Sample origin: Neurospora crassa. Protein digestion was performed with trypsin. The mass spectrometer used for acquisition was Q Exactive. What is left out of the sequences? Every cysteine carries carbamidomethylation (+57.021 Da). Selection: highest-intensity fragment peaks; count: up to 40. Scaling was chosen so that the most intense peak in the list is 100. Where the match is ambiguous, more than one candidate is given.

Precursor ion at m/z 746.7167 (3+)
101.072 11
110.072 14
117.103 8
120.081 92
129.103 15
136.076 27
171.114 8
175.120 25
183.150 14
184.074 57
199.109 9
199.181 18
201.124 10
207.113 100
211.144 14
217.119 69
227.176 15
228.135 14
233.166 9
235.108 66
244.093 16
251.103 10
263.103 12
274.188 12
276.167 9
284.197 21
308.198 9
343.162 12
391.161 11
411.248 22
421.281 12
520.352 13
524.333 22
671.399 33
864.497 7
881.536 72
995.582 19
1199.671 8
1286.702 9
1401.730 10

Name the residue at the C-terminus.
Arginine, symbol R.

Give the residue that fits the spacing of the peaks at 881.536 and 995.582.
The observed gap, 114.046, agrees with the residue mass of asparagine (N), 114.043.

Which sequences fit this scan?
1. SFVQDFLDSGFNPLFLHVR | very high, 99%

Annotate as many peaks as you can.
101.072 -> Imm-Q; 110.072 -> Imm-H; 120.081 -> Imm-F; 175.120 -> y1; 183.150 -> PL-CO internal; 207.113 -> a2; 211.144 -> PL internal; 228.135 -> VQ internal; 235.108 -> b2; 244.093 -> QD internal; 263.103 -> DF internal; 274.188 -> y2; 343.162 -> VQD internal; 391.161 -> QDF internal; 411.248 -> y3; 524.333 -> y4; 671.399 -> y5; 881.536 -> y7; 995.582 -> y8; 1199.671 -> y10; 1286.702 -> y11; 1401.730 -> y12

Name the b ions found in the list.
b2.